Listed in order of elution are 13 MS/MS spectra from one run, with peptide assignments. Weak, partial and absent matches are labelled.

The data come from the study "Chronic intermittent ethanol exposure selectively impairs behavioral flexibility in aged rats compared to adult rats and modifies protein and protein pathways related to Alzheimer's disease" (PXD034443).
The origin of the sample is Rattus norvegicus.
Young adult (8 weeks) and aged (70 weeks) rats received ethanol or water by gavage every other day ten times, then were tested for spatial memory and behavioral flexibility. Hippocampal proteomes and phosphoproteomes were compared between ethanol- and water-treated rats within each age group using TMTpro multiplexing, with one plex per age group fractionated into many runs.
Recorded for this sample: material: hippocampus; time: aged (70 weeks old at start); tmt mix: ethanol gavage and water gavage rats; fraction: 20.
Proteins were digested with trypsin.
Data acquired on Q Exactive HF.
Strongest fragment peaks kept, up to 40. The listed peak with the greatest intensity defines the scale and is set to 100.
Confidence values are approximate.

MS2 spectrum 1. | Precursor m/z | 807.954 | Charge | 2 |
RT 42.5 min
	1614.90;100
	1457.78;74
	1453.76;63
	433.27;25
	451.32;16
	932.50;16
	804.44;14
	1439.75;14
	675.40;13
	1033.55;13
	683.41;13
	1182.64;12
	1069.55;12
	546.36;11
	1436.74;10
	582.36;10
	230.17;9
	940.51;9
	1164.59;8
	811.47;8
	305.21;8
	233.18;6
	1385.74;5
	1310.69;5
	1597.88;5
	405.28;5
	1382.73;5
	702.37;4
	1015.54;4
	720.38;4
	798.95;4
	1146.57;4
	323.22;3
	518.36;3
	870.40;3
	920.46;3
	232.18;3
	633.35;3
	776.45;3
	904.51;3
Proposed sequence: [TMTpro]-QIEEQTMK[TMTpro] (confidence 0.99)
Mods: a TMTpro tag on the N-terminus and a TMTpro tag on K8; Protein's organism: Rattus norvegicus
Ion assignments:
	1614.90;100 <precursor>
	1457.78;74 <unknown>
	1453.76;63 <unknown>
	433.27;25 <b1>
	451.32;16 <y1>
	932.50;16 <b5>
	804.44;14 <b4>
	1439.75;14 <unknown>
	675.40;13 <b3>
	1033.55;13 <b6>
	683.41;13 <y3>
	1182.64;12 <y7>
	1069.55;12 <y6>
	546.36;11 <b2>
	1436.74;10 <unknown>
	582.36;10 <y2>
	230.17;9 <unknown>
	940.51;9 <y5>
	1164.59;8 <b7>
	811.47;8 <y4>
	305.21;8 <cleaved tag>
	233.18;6 <unknown>
	1385.74;5 <unknown>
	1310.69;5 <unknown>
	1597.88;5 <unknown>
	405.28;5 <a1>
	1382.73;5 <unknown>
	702.37;4 <unknown>
	1015.54;4 <b6-H2O>
	720.38;4 <unknown>
	798.95;4 <precursor-H2O 2+>
	1146.57;4 <b7-H2O>
	323.22;3 <unknown>
	518.36;3 <a2>
	870.40;3 <unknown>
	920.46;3 <unknown>
	232.18;3 <unknown>
	633.35;3 <unknown>
	776.45;3 <a4>
	904.51;3 <a5>

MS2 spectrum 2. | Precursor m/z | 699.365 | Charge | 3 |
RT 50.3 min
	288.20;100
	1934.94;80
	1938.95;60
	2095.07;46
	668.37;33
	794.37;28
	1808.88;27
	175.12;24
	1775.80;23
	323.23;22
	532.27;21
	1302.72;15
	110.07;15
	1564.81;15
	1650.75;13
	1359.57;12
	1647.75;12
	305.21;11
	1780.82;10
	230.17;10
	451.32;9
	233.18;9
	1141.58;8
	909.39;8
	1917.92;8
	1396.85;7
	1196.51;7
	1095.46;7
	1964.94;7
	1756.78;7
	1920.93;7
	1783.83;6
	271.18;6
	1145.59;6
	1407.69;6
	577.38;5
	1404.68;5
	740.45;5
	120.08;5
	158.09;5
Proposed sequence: [TMTpro]-K[TMTpro]YTGEDFDEDLR (confidence 0.99)
Mods: a TMTpro tag on the N-terminus and a TMTpro tag on K1
Ion assignments:
	288.20;100 <y2>
	1934.94;80 <unknown>
	1938.95;60 <unknown>
	2095.07;46 <unknown>
	668.37;33 <unknown>
	794.37;28 <y6>
	1808.88;27 <b10>
	175.12;24 <y1>
	1775.80;23 <unknown>
	323.23;22 <unknown>
	532.27;21 <y4>
	1302.72;15 <b6>
	110.07;15 <unknown>
	1564.81;15 <b8>
	1650.75;13 <unknown>
	1359.57;12 <y11>
	1647.75;12 <unknown>
	305.21;11 <cleaved tag>
	1780.82;10 <unknown>
	230.17;10 <unknown>
	451.32;9 <unknown>
	233.18;9 <unknown>
	1141.58;8 <unknown>
	909.39;8 <y7>
	1917.92;8 <unknown>
	1396.85;7 <unknown>
	1196.51;7 <y10>
	1095.46;7 <y9>
	1964.94;7 <unknown>
	1756.78;7 <unknown>
	1920.93;7 <unknown>
	1783.83;6 <unknown>
	271.18;6 <y2-NH3>
	1145.59;6 <unknown>
	1407.69;6 <unknown>
	577.38;5 <unknown>
	1404.68;5 <unknown>
	740.45;5 <unknown>
	120.08;5 <imm(F)>
	158.09;5 <y1-NH3>

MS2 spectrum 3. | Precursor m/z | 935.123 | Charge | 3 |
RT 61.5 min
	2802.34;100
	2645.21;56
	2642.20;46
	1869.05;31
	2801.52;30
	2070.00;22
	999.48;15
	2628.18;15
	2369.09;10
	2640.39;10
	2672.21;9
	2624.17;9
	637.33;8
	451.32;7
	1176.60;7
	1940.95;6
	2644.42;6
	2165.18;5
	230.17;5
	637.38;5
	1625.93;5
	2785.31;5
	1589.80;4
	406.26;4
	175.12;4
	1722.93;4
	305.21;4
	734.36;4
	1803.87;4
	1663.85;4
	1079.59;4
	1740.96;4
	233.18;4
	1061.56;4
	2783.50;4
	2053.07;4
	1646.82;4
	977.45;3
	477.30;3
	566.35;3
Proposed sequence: [TMTpro]-EANDENYGPGPSLRPPNVAC[Carbamidomethyl]WR (confidence 0.90)
Mods: a TMTpro tag on the N-terminus and carbamidomethylation on C20
Ion assignments:
	2802.34;100 <unknown>
	2645.21;56 <unknown>
	2642.20;46 <unknown>
	1869.05;31 <unknown>
	2801.52;30 <unknown>
	2070.00;22 <y18>
	999.48;15 <y8>
	2628.18;15 <unknown>
	2369.09;10 <unknown>
	2640.39;10 <unknown>
	2672.21;9 <unknown>
	2624.17;9 <unknown>
	637.33;8 <unknown>
	451.32;7 <unknown>
	1176.60;7 <unknown>
	1940.95;6 <y17>
	2644.42;6 <unknown>
	2165.18;5 <unknown>
	230.17;5 <unknown>
	637.38;5 <unknown>
	1625.93;5 <unknown>
	2785.31;5 <unknown>
	1589.80;4 <y14-NH3>
	406.26;4 <a1>
	175.12;4 <y1>
	1722.93;4 <unknown>
	305.21;4 <cleaved tag>
	734.36;4 <b4>
	1803.87;4 <unknown>
	1663.85;4 <y15>
	1079.59;4 <unknown>
	1740.96;4 <unknown>
	233.18;4 <unknown>
	1061.56;4 <unknown>
	2783.50;4 <unknown>
	2053.07;4 <unknown>
	1646.82;4 <y15-NH3>
	977.45;3 <b6>
	477.30;3 <a2>
	566.35;3 <unknown>
Likely co-fragmented peptide: [TMTpro]-TAC[Carbamidomethyl]PLVDDNK[TMTpro]AEEIADK[TMTpro] [z=3] - y1 451.32, y2 566.35, b3 637.33, y3 637.38, b7 1061.56, y7 1079.59, y9 1625.93, b10 1722.93, y10 1740.96, y14 2165.18

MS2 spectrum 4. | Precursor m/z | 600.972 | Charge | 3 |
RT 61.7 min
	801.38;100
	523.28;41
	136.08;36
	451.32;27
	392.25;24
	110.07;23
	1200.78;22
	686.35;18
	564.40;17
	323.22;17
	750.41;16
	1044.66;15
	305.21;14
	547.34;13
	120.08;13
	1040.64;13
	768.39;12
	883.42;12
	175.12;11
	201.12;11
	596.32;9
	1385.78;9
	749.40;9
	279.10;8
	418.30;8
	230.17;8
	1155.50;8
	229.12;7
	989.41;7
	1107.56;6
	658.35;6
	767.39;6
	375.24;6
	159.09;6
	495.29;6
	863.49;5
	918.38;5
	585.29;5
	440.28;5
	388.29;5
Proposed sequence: [TMTpro]-IEVPGDDWHC[Carbamidomethyl]LR (confidence 0.90)
Mods: a TMTpro tag on the N-terminus and carbamidomethylation on C10; Protein's organism: Rattus norvegicus
Ion assignments:
	801.38;100 <unknown>
	523.28;41 <unknown>
	136.08;36 <unknown>
	451.32;27 <unknown>
	392.25;24 <unknown>
	110.07;23 <imm(H)>
	1200.78;22 <unknown>
	686.35;18 <unknown>
	564.40;17 <unknown>
	323.22;17 <unknown>
	750.41;16 <unknown>
	1044.66;15 <unknown>
	305.21;14 <cleaved tag>
	547.34;13 <b2>
	120.08;13 <unknown>
	1040.64;13 <unknown>
	768.39;12 <unknown>
	883.42;12 <unknown>
	175.12;11 <y1>
	201.12;11 <unknown>
	596.32;9 <unknown>
	1385.78;9 <unknown>
	749.40;9 <unknown>
	279.10;8 <unknown>
	418.30;8 <b1>
	230.17;8 <unknown>
	1155.50;8 <y9>
	229.12;7 <unknown>
	989.41;7 <unknown>
	1107.56;6 <unknown>
	658.35;6 <unknown>
	767.39;6 <unknown>
	375.24;6 <unknown>
	159.09;6 <imm(W)>
	495.29;6 <unknown>
	863.49;5 <unknown>
	918.38;5 <unknown>
	585.29;5 <y4>
	440.28;5 <unknown>
	388.29;5 <unknown>

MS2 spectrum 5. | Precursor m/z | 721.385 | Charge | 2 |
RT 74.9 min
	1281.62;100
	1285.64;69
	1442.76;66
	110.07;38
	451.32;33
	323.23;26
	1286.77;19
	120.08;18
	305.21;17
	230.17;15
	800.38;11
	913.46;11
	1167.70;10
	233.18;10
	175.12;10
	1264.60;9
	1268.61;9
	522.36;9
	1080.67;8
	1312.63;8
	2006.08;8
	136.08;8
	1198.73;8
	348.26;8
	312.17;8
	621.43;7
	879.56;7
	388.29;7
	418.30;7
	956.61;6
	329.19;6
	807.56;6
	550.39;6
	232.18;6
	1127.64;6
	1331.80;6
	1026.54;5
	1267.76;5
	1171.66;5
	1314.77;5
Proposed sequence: [TMTpro]-C[Carbamidomethyl]FGMLLSPGR (confidence 0.90)
Mods: a TMTpro tag on the N-terminus and carbamidomethylation on C1; Protein's organism: Rattus norvegicus
Ion assignments:
	1281.62;100 <unknown>
	1285.64;69 <unknown>
	1442.76;66 <unknown>
	110.07;38 <unknown>
	451.32;33 <unknown>
	323.23;26 <unknown>
	1286.77;19 <unknown>
	120.08;18 <imm(F)>
	305.21;17 <cleaved tag>
	230.17;15 <unknown>
	800.38;11 <b4>
	913.46;11 <b5>
	1167.70;10 <unknown>
	233.18;10 <unknown>
	175.12;10 <y1>
	1264.60;9 <unknown>
	1268.61;9 <unknown>
	522.36;9 <unknown>
	1080.67;8 <unknown>
	1312.63;8 <unknown>
	2006.08;8 <unknown>
	136.08;8 <unknown>
	1198.73;8 <unknown>
	348.26;8 <unknown>
	312.17;8 <y3-NH3>
	621.43;7 <unknown>
	879.56;7 <unknown>
	388.29;7 <unknown>
	418.30;7 <unknown>
	956.61;6 <unknown>
	329.19;6 <y3>
	807.56;6 <unknown>
	550.39;6 <unknown>
	232.18;6 <unknown>
	1127.64;6 <unknown>
	1331.80;6 <unknown>
	1026.54;5 <b6>
	1267.76;5 <unknown>
	1171.66;5 <unknown>
	1314.77;5 <unknown>

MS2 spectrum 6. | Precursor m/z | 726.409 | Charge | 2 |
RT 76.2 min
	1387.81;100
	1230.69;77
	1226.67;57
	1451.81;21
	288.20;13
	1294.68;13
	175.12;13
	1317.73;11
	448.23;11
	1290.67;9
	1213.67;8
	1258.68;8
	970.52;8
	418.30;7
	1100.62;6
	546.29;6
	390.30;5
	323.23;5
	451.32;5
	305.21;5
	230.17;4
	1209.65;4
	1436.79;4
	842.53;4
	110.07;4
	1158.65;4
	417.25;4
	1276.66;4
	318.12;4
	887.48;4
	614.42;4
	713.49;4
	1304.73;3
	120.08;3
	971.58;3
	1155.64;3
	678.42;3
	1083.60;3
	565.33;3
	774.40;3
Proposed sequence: [TMTpro]-LM[Oxidation]LVEEELR (confidence 0.90)
Mods: a TMTpro tag on the N-terminus and oxidation on M2; Protein's organism: Rattus norvegicus
Ion assignments:
	1387.81;100 <unknown>
	1230.69;77 <unknown>
	1226.67;57 <unknown>
	1451.81;21 <precursor>
	288.20;13 <y2>
	1294.68;13 <unknown>
	175.12;13 <y1>
	1317.73;11 <unknown>
	448.23;11 <unknown>
	1290.67;9 <unknown>
	1213.67;8 <unknown>
	1258.68;8 <unknown>
	970.52;8 <y8-CH4SO>
	418.30;7 <b1>
	1100.62;6 <b7-CH4SO>
	546.29;6 <y4>
	390.30;5 <a1>
	323.23;5 <unknown>
	451.32;5 <unknown>
	305.21;5 <cleaved tag>
	230.17;4 <unknown>
	1209.65;4 <unknown>
	1436.79;4 <unknown>
	842.53;4 <b5-CH4SO>
	110.07;4 <unknown>
	1158.65;4 <unknown>
	417.25;4 <y3>
	1276.66;4 <unknown>
	318.12;4 <unknown>
	887.48;4 <y7>
	614.42;4 <b3-CH4SO>
	713.49;4 <b4-CH4SO>
	1304.73;3 <unknown>
	120.08;3 <unknown>
	971.58;3 <b6-CH4SO>
	1155.64;3 <unknown>
	678.42;3 <b3>
	1083.60;3 <unknown>
	565.33;3 <b2>
	774.40;3 <y6>

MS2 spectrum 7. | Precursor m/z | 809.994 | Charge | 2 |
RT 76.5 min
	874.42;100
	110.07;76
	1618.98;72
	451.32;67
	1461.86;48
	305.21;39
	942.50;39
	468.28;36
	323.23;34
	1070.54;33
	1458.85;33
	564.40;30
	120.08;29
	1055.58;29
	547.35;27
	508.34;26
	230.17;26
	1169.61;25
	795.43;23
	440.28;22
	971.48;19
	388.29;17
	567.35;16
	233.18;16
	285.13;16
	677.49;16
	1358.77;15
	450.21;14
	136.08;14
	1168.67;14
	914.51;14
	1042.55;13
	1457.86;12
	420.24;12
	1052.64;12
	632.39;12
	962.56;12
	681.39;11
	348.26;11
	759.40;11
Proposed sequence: [TMTpro]-YVNNFILK[TMTpro] (confidence 0.99)
Mods: a TMTpro tag on the N-terminus and a TMTpro tag on K8; Protein's organism: Rattus norvegicus
Ion assignments:
	874.42;100 <unknown>
	110.07;76 <unknown>
	1618.98;72 <precursor>
	451.32;67 <y1>
	1461.86;48 <unknown>
	305.21;39 <cleaved tag>
	942.50;39 <b5>
	468.28;36 <b1>
	323.23;34 <unknown>
	1070.54;33 <unknown>
	1458.85;33 <unknown>
	564.40;30 <y2>
	120.08;29 <imm(F)>
	1055.58;29 <b6>
	547.35;27 <unknown>
	508.34;26 <unknown>
	230.17;26 <unknown>
	1169.61;25 <unknown>
	795.43;23 <b4>
	440.28;22 <a1>
	971.48;19 <unknown>
	388.29;17 <unknown>
	567.35;16 <b2>
	233.18;16 <unknown>
	285.13;16 <unknown>
	677.49;16 <y3>
	1358.77;15 <unknown>
	450.21;14 <unknown>
	136.08;14 <imm(Y)>
	1168.67;14 <b7>
	914.51;14 <a5>
	1042.55;13 <unknown>
	1457.86;12 <unknown>
	420.24;12 <unknown>
	1052.64;12 <y6>
	632.39;12 <unknown>
	962.56;12 <unknown>
	681.39;11 <b3>
	348.26;11 <unknown>
	759.40;11 <unknown>

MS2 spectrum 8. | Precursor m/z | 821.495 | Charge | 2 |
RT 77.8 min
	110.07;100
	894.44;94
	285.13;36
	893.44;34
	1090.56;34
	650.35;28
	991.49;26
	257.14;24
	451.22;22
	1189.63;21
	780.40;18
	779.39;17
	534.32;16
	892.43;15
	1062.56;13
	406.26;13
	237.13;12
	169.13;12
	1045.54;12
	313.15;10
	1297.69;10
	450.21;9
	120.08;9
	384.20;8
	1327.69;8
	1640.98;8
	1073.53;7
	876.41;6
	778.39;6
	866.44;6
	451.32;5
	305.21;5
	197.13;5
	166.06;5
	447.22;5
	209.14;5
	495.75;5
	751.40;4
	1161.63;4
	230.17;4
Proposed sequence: [TMTpro]-SSSLVNLWK[TMTpro] (confidence 0.60) / [TMTpro]-TQSAEGRRK[TMTpro] with an M+1 precursor (confidence 0.05)
The evidence is split between these peptides.
Ion assignments (first sequence):
	110.07;100 <unknown>
	894.44;94 <unknown>
	285.13;36 <unknown>
	893.44;34 <unknown>
	1090.56;34 <unknown>
	650.35;28 <unknown>
	991.49;26 <unknown>
	257.14;24 <unknown>
	451.22;22 <unknown>
	1189.63;21 <unknown>
	780.40;18 <unknown>
	779.39;17 <unknown>
	534.32;16 <unknown>
	892.43;15 <unknown>
	1062.56;13 <unknown>
	406.26;13 <unknown>
	237.13;12 <unknown>
	169.13;12 <unknown>
	1045.54;12 <unknown>
	313.15;10 <unknown>
	1297.69;10 <unknown>
	450.21;9 <unknown>
	120.08;9 <unknown>
	384.20;8 <unknown>
	1327.69;8 <unknown>
	1640.98;8 <unknown>
	1073.53;7 <unknown>
	876.41;6 <unknown>
	778.39;6 <unknown>
	866.44;6 <unknown>
	451.32;5 <y1>
	305.21;5 <cleaved tag>
	197.13;5 <unknown>
	166.06;5 <unknown>
	447.22;5 <unknown>
	209.14;5 <unknown>
	495.75;5 <unknown>
	751.40;4 <unknown>
	1161.63;4 <unknown>
	230.17;4 <unknown>

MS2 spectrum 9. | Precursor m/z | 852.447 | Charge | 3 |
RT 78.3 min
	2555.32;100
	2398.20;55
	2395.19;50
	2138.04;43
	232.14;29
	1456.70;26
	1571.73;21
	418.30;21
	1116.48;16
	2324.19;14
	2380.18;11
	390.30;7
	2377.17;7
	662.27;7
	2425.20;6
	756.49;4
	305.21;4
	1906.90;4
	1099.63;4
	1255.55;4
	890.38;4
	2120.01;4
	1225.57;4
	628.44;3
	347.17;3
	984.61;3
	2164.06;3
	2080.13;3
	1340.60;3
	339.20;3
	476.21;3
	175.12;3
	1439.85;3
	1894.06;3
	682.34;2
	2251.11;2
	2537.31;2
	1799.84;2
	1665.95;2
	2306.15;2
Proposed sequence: [TMTpro]-LPLQLDDAIRPEVEGEEDGR (confidence 0.99)
Mods: a TMTpro tag on the N-terminus; Protein's organism: Rattus norvegicus
Ion assignments:
	2555.32;100 <precursor>
	2398.20;55 <unknown>
	2395.19;50 <unknown>
	2138.04;43 <y19>
	232.14;29 <y2>
	1456.70;26 <y13>
	1571.73;21 <y14>
	418.30;21 <b1>
	1116.48;16 <y10>
	2324.19;14 <b18>
	2380.18;11 <unknown>
	390.30;7 <a1>
	2377.17;7 <unknown>
	662.27;7 <y6>
	2425.20;6 <unknown>
	756.49;4 <b4>
	305.21;4 <cleaved tag>
	1906.90;4 <unknown>
	1099.63;4 <b7>
	1255.55;4 <y11-NH3>
	890.38;4 <y8>
	2120.01;4 <y19-H2O>
	1225.57;4 <unknown>
	628.44;3 <b3>
	347.17;3 <y3>
	984.61;3 <b6>
	2164.06;3 <unknown>
	2080.13;3 <b16>
	1340.60;3 <unknown>
	339.20;3 <int PLQ>
	476.21;3 <y4>
	175.12;3 <y1>
	1439.85;3 <b10>
	1894.06;3 <b14>
	682.34;2 <int PLQLDD>
	2251.11;2 <unknown>
	2537.31;2 <unknown>
	1799.84;2 <y16>
	1665.95;2 <b12>
	2306.15;2 <unknown>

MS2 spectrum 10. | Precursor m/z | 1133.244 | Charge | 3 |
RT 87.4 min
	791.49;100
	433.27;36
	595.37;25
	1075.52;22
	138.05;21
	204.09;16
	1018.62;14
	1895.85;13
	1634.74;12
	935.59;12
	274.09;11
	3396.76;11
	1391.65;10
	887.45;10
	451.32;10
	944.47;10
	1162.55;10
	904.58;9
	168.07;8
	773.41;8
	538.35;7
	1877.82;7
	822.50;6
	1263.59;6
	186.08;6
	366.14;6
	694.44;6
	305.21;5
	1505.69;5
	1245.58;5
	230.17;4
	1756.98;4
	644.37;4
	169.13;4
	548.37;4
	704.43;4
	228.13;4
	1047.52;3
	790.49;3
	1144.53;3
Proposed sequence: [TMTpro]-QPNENGMSTQNENFEEIINLPVGSK[TMTpro] (confidence 0.99)
Mods: a TMTpro tag on the N-terminus and a TMTpro tag on K25
Ion assignments:
	791.49;100 <y5>
	433.27;36 <b1>
	595.37;25 <y3>
	1075.52;22 <b7>
	138.05;21 <unknown>
	204.09;16 <unknown>
	1018.62;14 <y7>
	1895.85;13 <b14>
	1634.74;12 <b12>
	935.59;12 <unknown>
	274.09;11 <unknown>
	3396.76;11 <unknown>
	1391.65;10 <b10>
	887.45;10 <b5>
	451.32;10 <y1>
	944.47;10 <b6>
	1162.55;10 <b8>
	904.58;9 <y6>
	168.07;8 <unknown>
	773.41;8 <b4>
	538.35;7 <y2>
	1877.82;7 <b14-H2O>
	822.50;6 <unknown>
	1263.59;6 <b9>
	186.08;6 <unknown>
	366.14;6 <unknown>
	694.44;6 <y4>
	305.21;5 <cleaved tag>
	1505.69;5 <b11>
	1245.58;5 <b9-H2O>
	230.17;4 <unknown>
	1756.98;4 <unknown>
	644.37;4 <b3>
	169.13;4 <unknown>
	548.37;4 <unknown>
	704.43;4 <unknown>
	228.13;4 <int IN>
	1047.52;3 <a7>
	790.49;3 <unknown>
	1144.53;3 <b8-H2O>

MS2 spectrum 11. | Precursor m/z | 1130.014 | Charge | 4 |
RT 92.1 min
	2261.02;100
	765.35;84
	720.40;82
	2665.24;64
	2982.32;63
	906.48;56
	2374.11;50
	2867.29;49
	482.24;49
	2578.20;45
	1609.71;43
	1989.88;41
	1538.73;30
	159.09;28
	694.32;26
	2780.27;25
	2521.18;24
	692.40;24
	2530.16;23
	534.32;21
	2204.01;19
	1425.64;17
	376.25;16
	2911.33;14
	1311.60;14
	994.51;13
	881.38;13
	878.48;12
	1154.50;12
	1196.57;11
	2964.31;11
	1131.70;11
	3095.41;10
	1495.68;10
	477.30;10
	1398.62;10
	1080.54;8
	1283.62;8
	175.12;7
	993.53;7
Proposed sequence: [TMTpro]-ATGWWSSDDNLDSDSGFLGGRPPGEPGGPFC[Carbamidomethyl]LDAPDGSYR (confidence 0.90)
Mods: a TMTpro tag on the N-terminus and carbamidomethylation on C31; Protein's organism: Rattus norvegicus
Ion assignments:
	2261.02;100 <unknown>
	765.35;84 <y7>
	720.40;82 <b4>
	2665.24;64 <unknown>
	2982.32;63 <unknown>
	906.48;56 <b5>
	2374.11;50 <unknown>
	2867.29;49 <unknown>
	482.24;49 <y4>
	2578.20;45 <unknown>
	1609.71;43 <unknown>
	1989.88;41 <unknown>
	1538.73;30 <unknown>
	159.09;28 <imm(W)>
	694.32;26 <y6>
	2780.27;25 <b24>
	2521.18;24 <unknown>
	692.40;24 <a4>
	2530.16;23 <unknown>
	534.32;21 <b3>
	2204.01;19 <unknown>
	1425.64;17 <unknown>
	376.25;16 <b1>
	2911.33;14 <unknown>
	1311.60;14 <unknown>
	994.51;13 <unknown>
	881.38;13 <unknown>
	878.48;12 <a5>
	1154.50;12 <unknown>
	1196.57;11 <unknown>
	2964.31;11 <unknown>
	1131.70;11 <unknown>
	3095.41;10 <unknown>
	1495.68;10 <unknown>
	477.30;10 <b2>
	1398.62;10 <unknown>
	1080.54;8 <b7>
	1283.62;8 <unknown>
	175.12;7 <y1>
	993.53;7 <unknown>

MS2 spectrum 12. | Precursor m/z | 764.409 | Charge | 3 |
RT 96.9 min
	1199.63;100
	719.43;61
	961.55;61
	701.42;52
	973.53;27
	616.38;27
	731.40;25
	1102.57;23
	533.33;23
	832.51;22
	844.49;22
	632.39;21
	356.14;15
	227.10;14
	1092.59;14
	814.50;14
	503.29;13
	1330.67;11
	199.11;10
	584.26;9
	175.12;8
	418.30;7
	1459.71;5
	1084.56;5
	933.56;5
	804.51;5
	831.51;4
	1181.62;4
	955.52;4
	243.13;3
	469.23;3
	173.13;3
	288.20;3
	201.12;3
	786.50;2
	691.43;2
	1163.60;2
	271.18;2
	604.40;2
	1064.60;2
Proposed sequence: [TMTpro]-LDVSIEMPEELDISQLR (confidence 0.99)
Mods: a TMTpro tag on the N-terminus; Protein's organism: Rattus norvegicus
Ion assignments:
	1199.63;100 <y10>
	719.43;61 <b4>
	961.55;61 <b6>
	701.42;52 <b4-H2O>
	973.53;27 <y8>
	616.38;27 <y5>
	731.40;25 <y6>
	1102.57;23 <y9>
	533.33;23 <b2>
	832.51;22 <b5>
	844.49;22 <y7>
	632.39;21 <b3>
	356.14;15 <int PEE>
	227.10;14 <int PE>
	1092.59;14 <b7>
	814.50;14 <b5-H2O>
	503.29;13 <y4>
	1330.67;11 <y11>
	199.11;10 <int PE-CO>
	584.26;9 <int PEELD>
	175.12;8 <y1>
	418.30;7 <b1>
	1459.71;5 <y12>
	1084.56;5 <y9-H2O>
	933.56;5 <a6>
	804.51;5 <a5>
	831.51;4 <unknown>
	1181.62;4 <y10-H2O>
	955.52;4 <y8-H2O>
	243.13;3 <int IE>
	469.23;3 <int PEEL>
	173.13;3 <int SI-CO>
	288.20;3 <y2>
	201.12;3 <int SI>
	786.50;2 <unknown>
	691.43;2 <a4>
	1163.60;2 <unknown>
	271.18;2 <y2-NH3>
	604.40;2 <a3>
	1064.60;2 <a7>

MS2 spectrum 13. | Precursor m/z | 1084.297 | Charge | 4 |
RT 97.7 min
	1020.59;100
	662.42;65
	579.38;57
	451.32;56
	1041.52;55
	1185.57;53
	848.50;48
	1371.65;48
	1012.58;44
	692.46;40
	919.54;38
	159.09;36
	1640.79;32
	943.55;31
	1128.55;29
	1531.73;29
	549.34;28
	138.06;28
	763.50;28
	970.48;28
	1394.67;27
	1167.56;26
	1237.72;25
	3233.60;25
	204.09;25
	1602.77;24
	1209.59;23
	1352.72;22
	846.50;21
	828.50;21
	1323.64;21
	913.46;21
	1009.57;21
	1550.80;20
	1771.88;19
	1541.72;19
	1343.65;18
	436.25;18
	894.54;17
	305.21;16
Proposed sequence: [TMTpro]-SFSTADGASGWSTVLLQEEEVTADPVGTNADMAIQK[TMTpro] (confidence 0.90)
Mods: a TMTpro tag on the N-terminus and a TMTpro tag on K36
Ion assignments:
	1020.59;100 <unknown>
	662.42;65 <unknown>
	579.38;57 <y2>
	451.32;56 <y1>
	1041.52;55 <b8>
	1185.57;53 <b10>
	848.50;48 <unknown>
	1371.65;48 <b11>
	1012.58;44 <unknown>
	692.46;40 <y3>
	919.54;38 <unknown>
	159.09;36 <imm(W)>
	1640.79;32 <b14-H2O>
	943.55;31 <unknown>
	1128.55;29 <b9>
	1531.73;29 <unknown>
	549.34;28 <unknown>
	138.06;28 <unknown>
	763.50;28 <y4>
	970.48;28 <b7>
	1394.67;27 <unknown>
	1167.56;26 <b10-H2O>
	1237.72;25 <unknown>
	3233.60;25 <unknown>
	204.09;25 <unknown>
	1602.77;24 <unknown>
	1209.59;23 <unknown>
	1352.72;22 <y10>
	846.50;21 <unknown>
	828.50;21 <unknown>
	1323.64;21 <unknown>
	913.46;21 <b6>
	1009.57;21 <y6>
	1550.80;20 <unknown>
	1771.88;19 <b15>
	1541.72;19 <b13-H2O>
	1343.65;18 <a11>
	436.25;18 <unknown>
	894.54;17 <y5>
	305.21;16 <cleaved tag>